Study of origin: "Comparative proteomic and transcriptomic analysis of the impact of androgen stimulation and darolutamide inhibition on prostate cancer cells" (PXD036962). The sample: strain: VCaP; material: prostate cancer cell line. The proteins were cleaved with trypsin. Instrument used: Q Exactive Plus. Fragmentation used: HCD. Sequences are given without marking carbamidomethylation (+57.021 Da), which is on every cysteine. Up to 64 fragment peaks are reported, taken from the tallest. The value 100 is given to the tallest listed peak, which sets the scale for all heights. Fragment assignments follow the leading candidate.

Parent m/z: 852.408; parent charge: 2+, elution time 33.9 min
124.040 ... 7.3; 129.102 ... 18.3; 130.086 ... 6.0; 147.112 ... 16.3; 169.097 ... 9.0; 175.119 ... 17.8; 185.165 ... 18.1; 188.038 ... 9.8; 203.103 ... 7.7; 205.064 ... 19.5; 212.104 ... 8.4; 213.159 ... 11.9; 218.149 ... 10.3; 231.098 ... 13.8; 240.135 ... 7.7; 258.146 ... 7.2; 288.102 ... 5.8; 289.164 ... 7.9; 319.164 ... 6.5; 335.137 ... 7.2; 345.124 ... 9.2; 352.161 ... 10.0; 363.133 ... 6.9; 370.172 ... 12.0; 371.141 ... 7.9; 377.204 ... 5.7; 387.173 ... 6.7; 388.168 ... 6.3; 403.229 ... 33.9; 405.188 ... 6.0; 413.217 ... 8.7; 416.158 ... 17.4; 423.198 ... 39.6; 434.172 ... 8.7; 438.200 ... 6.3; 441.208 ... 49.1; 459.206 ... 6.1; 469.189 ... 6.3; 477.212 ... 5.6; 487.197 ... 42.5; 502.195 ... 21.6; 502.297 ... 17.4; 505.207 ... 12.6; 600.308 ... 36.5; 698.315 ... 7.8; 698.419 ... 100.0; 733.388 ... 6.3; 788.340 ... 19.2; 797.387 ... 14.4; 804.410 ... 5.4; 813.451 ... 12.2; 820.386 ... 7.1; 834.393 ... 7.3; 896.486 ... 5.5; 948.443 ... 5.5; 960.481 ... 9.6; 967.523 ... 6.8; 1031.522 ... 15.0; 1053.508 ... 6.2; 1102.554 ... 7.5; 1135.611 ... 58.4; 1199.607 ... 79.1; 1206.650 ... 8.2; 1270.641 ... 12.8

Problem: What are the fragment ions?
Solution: y1 +K (147.112), y2 +A (218.149), y4 +GQ (403.229), y5 +V (502.297), y7 +PV (698.419), y8 +D (813.451), y9 +M(ox) (960.481), y10 +A (1031.522), y11 +A (1102.554), y12 +P (1199.607), y12++ (600.308), y13 +A (1270.641), b2 +GM(ox) (205.064), b4 +GT (363.133), b5 +A (434.172), b6 +A (505.207), y1-H2O (129.102), y1-NH3 (130.086), y9-CH4SO (896.486), y10-CH4SO (967.523), y12-CH4SO (1135.611), y13-CH4SO (1206.650), b4-H2O (345.124), b5-CH4SO (370.172), b5-H2O (416.158), b6-CH4SO (441.208), b6-H2O (487.197), a4 (335.137), a6 (477.212), int. AP (169.097), int. AAP (240.135), int. PAAM(ox)D (502.195)

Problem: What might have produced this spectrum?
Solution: GM(ox)GTAAPAAM(ox)DPVVGQAK, 99%

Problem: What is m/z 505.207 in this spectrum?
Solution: The m/z 505.207 peak is b6, meaning the first 6 residues (GMGTAA), charge 1+.

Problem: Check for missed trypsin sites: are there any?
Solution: None.